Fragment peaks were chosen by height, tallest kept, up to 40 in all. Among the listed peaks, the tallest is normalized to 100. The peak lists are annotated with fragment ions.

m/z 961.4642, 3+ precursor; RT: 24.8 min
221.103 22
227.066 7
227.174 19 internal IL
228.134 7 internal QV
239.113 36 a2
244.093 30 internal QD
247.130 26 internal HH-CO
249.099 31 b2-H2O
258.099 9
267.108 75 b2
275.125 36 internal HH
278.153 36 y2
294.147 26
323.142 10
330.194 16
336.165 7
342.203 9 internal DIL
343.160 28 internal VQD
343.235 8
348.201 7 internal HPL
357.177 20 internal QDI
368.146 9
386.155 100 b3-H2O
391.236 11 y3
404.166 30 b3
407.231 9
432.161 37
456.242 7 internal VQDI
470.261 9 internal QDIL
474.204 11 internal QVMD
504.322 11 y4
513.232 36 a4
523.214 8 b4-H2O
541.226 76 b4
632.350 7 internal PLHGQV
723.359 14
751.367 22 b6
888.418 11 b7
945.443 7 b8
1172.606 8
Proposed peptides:
1. HEHHPLHGQVMDEQTM(+15.99)VQDILLMK, probability 0.60
2. HEHHPLHGQVM(+15.99)DEQTMVQDILLMK, probability 0.25
These differ only in where the modification sits.
Neutral mass: 2881.371 Da

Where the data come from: Cleavage enzyme: trypsin. Fragmentation = HCD.